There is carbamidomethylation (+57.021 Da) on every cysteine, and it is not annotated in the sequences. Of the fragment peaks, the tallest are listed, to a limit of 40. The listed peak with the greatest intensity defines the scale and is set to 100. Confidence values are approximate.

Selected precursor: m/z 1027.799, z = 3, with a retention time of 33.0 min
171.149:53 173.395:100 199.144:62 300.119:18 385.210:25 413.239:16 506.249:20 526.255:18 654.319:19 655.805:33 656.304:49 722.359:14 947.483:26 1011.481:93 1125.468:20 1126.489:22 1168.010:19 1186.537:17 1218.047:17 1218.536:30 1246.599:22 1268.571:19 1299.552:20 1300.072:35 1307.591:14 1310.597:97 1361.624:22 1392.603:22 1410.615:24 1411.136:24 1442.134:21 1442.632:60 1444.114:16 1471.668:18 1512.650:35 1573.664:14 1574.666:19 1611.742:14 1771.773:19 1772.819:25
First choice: VVVDAYTGAM[Oxidation]HFYVSDPSDPM[Oxidation]IQSYEK 99%
PTMs: oxidation on M10 and oxidation on M21; Molecular formula: C137H201N31O46S2; Theoretical neutral mass: 3080.3783 Da; Backbone bonds with an ion: 13 of 26; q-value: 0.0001; Protein's organism: Ferrimicrobium acidiphilum; Neutral mass: 3080.375 Da; Order taken from the database: T7-F12, S15-D16, P17-S18, P20-I22, S24-K27
Explained peaks:
y11	1310.597
y8	1011.481
b2	199.144
y25^2 isotope	1442.632
a2	171.149
y11^2 isotope	656.304
y13	1512.650
y11^2	655.805
y8-CH4SO	947.483
int VVDA	385.210
y9	1126.489
y11-CH4SO	1246.599
y12-CH4SO	1361.624
y24^2	1392.603
y25^2	1442.134
y8^2	506.249
y22^2	1299.552
y5	654.319
b16	1771.773
y4	526.255
int SDP	300.119
y21^2	1218.047
b4	413.239
y14	1611.742
b12	1307.591

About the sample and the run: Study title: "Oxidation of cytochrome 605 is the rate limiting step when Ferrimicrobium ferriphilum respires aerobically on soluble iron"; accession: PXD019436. The sample comes from Ferrimicrobium acidiphilum DSM 19497. Proteins were subjected to digestion with trypsin. Instrument = Orbitrap Fusion; fragmentation = HCD.